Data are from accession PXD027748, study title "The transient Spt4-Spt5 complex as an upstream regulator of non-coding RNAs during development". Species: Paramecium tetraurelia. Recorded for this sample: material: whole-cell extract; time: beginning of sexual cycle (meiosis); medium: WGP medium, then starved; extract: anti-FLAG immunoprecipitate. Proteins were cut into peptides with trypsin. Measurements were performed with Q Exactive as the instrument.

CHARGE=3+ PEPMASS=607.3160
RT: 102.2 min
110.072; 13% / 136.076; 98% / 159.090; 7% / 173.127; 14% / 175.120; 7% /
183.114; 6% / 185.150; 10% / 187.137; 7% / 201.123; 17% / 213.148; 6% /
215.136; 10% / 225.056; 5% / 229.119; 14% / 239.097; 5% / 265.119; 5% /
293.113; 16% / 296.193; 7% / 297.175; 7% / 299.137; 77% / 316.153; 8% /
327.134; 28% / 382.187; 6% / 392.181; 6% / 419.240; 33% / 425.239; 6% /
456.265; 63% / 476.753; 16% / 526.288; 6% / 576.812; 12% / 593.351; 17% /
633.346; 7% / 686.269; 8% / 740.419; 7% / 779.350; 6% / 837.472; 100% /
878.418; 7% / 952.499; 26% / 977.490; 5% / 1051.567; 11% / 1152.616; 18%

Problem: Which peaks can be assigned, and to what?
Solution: 175.12 is y1 +R, 593.35 is y5, 740.42 is y6 +F, 837.47 is y7 +P, 419.24 is y7++, 952.50 is y8 +D, 476.75 is y8++, 1051.57 is y9 +V, 526.29 is y9++, 1152.62 is y10 +T, 576.81 is y10++, 327.13 is b2 +YY, 299.14 is a2, 173.13 is int TV-CO, 183.11 is int TV-H2O, 201.12 is int TV, 229.12 is int EV, 265.12 is int YE-CO, 293.11 is int YE, 316.15 is int TVD, 382.19 is int PFH, 392.18 is int YEV, 110.07 is imm. H, 136.08 is imm. Y

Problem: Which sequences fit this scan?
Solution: YYEVITVDPFHPAIR [0.99]